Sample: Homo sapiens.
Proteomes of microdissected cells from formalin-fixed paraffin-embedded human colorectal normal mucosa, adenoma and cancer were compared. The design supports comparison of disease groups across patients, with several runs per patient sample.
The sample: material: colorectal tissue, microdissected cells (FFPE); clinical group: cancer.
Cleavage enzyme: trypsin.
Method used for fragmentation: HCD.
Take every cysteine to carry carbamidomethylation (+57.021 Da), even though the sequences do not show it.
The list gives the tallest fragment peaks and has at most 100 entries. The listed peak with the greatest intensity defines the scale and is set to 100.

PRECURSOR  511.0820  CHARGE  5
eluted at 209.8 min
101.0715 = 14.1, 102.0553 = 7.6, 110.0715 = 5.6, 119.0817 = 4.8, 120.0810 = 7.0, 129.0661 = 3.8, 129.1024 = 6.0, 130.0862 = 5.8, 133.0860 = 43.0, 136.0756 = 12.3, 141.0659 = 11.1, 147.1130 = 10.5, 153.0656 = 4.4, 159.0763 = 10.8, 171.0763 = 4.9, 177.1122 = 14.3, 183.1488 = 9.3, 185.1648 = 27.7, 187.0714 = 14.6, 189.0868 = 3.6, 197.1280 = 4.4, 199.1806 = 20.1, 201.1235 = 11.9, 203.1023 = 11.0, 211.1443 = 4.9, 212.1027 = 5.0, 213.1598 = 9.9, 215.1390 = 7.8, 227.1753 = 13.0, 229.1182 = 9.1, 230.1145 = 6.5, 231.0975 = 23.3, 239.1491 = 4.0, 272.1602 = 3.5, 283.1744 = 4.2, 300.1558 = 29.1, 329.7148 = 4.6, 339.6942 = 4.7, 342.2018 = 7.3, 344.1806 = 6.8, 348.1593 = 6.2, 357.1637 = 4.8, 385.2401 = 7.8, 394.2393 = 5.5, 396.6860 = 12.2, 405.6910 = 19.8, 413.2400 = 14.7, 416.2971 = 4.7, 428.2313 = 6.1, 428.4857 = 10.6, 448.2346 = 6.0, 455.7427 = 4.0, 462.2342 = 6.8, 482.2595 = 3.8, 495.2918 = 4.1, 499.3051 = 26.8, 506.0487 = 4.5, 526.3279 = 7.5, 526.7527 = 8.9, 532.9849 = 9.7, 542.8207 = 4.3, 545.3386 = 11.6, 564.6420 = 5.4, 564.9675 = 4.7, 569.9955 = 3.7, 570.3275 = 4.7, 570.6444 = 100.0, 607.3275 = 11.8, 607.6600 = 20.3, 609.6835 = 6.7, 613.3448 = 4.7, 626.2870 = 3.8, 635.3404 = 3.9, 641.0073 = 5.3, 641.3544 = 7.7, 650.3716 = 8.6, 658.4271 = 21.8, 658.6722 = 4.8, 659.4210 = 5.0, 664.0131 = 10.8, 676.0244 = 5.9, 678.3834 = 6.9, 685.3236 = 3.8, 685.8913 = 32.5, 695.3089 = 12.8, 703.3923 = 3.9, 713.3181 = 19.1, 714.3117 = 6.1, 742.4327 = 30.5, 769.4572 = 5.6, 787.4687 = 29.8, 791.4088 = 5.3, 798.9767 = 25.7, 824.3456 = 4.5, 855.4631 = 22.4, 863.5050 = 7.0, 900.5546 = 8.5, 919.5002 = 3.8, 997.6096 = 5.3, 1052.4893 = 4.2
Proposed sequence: ADLLLSTQPGREEGSPLELERLK - 99%
Precursor error: +3.2 ppm
Matched intensity: 37%
Taxon: Homo sapiens
Order not fixed by the main ion series: A1-D2, S6-T7, P9-E12, E13-G14, R21-L22
Fragment assignments: {"imm Q": 101.0715, "imm E": 102.0553, "y1-H2O": 129.1024, "y1-NH3": 130.0862, "y1": 147.1130, "a2": 159.0763, "b2": 187.0714, "a3": 272.1602, "b3": 300.1558, "y5 2+": 329.7148, "internal DLL": 342.2018, "y6 2+": 394.2393, "b4": 413.2400, "y3": 416.2971, "y8 2+": 499.3051, "b5": 526.3279, "y9 2+": 542.8207, "y4": 545.3386, "y15 3+": 570.6444, "internal PGREEG": 626.2870, "b12 2+": 641.3544, "y5": 658.4271, "y18 3+": 676.0244, "y6-H2O": 769.4572, "y6": 787.4687, "y15 2+": 855.4631, "y7": 900.5546, "y16 2+": 919.5002, "y8": 997.6096}